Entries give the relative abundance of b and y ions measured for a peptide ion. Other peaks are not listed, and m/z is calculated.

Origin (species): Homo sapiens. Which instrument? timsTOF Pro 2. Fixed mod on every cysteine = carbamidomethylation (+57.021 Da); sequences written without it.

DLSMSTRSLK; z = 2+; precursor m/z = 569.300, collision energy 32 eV
229.118 73% (b(2))
260.197 60% (y(2))
316.150 44% (b(3))
347.229 50% (y(3))
534.223 26% (b(5))
604.378 45% (y(5))
635.271 43% (b(6))
691.410 86% (y(6))
822.450 100% (y(7))
878.404 53% (b(8))
909.482 77% (y(8))
991.488 80% (b(9))

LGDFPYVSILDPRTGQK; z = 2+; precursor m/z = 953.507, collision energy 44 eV
433.241 44% (y(4))
530.261 25% (b(5))
686.394 100% (y(6))
693.324 41% (b(6))
792.393 26% (b(7))
801.421 27% (y(7))
879.425 31% (b(8))
914.505 43% (y(8))
992.509 26% (b(9))
1027.589 24% (y(9))
1105.593 35% (b(10))
1114.621 31% (y(10))
1213.690 12% (y(11))
1220.620 35% (b(11))
1473.774 14% (b(13))
1473.806 25% (y(13))

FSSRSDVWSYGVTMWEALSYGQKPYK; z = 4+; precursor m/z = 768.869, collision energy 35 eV
283.140 41% (b(5)^2)
310.176 6% (y(2))
407.229 80% (y(3))
483.227 62% (b(8)^2)
526.743 67% (b(9)^2)
535.324 45% (y(4))
565.273 52% (b(5))
636.786 50% (b(11)^2)
642.335 34% (y(11)^2)
663.382 47% (y(5))
680.300 73% (b(6))
720.404 31% (y(6))
735.375 50% (y(12)^2)
736.844 40% (b(13)^2)
779.368 75% (b(7))
800.895 43% (y(13)^2)
851.419 72% (y(14)^2)
883.467 58% (y(7))
895.404 31% (b(15)^2)
900.953 34% (y(15)^2)
929.464 100% (y(16)^2)
965.448 43% (b(8))
970.499 60% (y(8))
1010.995 29% (y(17)^2)
1052.480 28% (b(9))
1054.511 63% (y(18)^2)
1083.583 36% (y(9))
1147.551 30% (y(19)^2)
1154.620 41% (y(10))
1215.543 34% (b(10))
1272.564 20% (b(11))
1283.663 22% (y(11))
1371.633 28% (b(12))
1469.742 46% (y(12))
1600.783 31% (y(13))

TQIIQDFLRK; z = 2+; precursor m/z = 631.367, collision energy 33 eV
230.114 100% (b(2))
303.214 78% (y(2))
343.198 94% (b(3))
456.282 60% (b(4))
563.366 20% (y(4))
678.393 94% (y(5))
699.367 57% (b(6))
806.452 40% (y(6))
846.436 19% (b(7))
919.536 97% (y(7))
1032.620 72% (y(8))